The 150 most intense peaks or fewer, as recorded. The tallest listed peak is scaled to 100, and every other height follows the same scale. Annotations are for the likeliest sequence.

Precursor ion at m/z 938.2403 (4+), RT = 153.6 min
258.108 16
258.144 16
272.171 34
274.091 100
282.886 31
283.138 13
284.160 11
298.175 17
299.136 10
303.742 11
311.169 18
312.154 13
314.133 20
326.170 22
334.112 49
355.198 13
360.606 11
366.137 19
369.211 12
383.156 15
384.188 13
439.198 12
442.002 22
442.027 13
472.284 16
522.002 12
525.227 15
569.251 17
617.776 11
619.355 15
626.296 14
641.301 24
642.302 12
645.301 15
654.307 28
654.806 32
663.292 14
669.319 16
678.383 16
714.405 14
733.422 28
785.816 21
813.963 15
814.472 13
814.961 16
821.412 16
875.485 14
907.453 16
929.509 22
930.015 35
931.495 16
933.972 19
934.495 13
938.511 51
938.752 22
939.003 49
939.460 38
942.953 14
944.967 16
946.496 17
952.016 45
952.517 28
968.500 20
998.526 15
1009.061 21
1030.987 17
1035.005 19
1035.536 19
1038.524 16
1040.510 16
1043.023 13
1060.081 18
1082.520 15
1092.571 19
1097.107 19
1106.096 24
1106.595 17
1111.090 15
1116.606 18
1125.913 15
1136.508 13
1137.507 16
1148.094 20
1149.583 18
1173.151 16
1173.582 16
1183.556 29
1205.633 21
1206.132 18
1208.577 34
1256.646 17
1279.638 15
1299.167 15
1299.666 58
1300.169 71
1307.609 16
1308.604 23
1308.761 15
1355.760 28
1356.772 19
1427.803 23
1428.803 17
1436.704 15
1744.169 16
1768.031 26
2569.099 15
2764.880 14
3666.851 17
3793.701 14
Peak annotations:
* 619.355 = y5
* 1355.760 = y12
* 678.383 = y12²⁺
* 813.963 = y15²⁺
* 952.016 = y17²⁺
* 525.227 = b4
* 1137.507 = b10
* 569.251 = b10²⁺
* 1307.609 = b12
* 654.307 = b12²⁺
* 645.301 = b12-H2O²⁺
* 933.972 = parent-NH3⁴⁺
* 654.806 = b12²⁺ isotope
* 814.472 = y15²⁺ isotope
* 952.517 = y17²⁺ isotope
* 1308.604 = b12 isotope
* 1356.772 = y12 isotope
Ranking: {"QQMHLDSPEALGVLNTLFETVAPSSLRPVDMLLK": 0.60}

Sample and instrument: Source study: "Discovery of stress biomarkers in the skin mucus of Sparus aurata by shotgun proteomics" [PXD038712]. Taxonomy: Sparus aurata. Recorded for this sample: material: skin mucus; treatment: hypoxia. Proteins were subjected to digestion with trypsin. Source instrument: Q Exactive.